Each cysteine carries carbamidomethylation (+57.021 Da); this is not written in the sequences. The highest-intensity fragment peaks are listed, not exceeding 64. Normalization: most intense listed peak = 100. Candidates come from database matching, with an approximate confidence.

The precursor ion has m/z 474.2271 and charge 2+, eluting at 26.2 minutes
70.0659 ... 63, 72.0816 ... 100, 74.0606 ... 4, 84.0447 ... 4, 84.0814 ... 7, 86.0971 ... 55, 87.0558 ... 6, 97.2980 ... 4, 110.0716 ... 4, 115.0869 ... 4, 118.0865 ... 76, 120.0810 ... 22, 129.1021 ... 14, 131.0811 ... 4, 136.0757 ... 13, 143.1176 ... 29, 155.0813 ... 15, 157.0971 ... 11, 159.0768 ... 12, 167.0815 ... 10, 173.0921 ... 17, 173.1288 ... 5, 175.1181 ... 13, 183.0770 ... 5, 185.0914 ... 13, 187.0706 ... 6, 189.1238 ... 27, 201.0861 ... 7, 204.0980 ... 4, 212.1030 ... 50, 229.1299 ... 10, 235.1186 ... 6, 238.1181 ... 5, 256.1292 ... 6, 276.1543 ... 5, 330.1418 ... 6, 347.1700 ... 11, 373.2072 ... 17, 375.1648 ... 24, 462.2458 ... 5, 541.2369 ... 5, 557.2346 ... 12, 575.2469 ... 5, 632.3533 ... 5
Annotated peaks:
70.0659: imm(P)
72.0816: imm(V)
84.0447: imm(E-H2O)
87.0558: imm(N)
118.0865: y1
131.0811: internal SA-CO
136.0757: imm(Y)
157.0971: internal PS-CO
159.0768: internal SA
167.0815: internal PS-H2O
173.0921: a2
183.0770: b2-H2O
185.0914: internal PS
189.1238: y2
201.0861: b2
212.1030: internal PN
238.1181: internal PSA-H2O
256.1292: internal PSA
276.1543: y3
373.2072: y4
375.1648: internal PNY
557.2346: b5-H2O
575.2469: b5
ID: EAPNYPSAV
Assignment confidence: secure
Competing matches: none
PTMs: none | Elemental formula: C42H62N10O15 | Calculated monoisotopic mass: 946.4396 Da | Precursor error: +0.0 ppm | Bonds covered: 5 of 8 | Taxon: Caulobacter vibrioides | Order not shown by the fragments: E1-A2, P3-Y5

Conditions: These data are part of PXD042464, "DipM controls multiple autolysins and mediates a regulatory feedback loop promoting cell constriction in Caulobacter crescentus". The sample is from Caulobacter vibrioides. Sample conditions: strain: NA1000 derivative; material: cells; extract: anti-FLAG co-immunoprecipitation after formaldehyde crosslinking. Digestion was done with trypsin. Recorded with HCD fragmentation (instrument: Q Exactive Plus).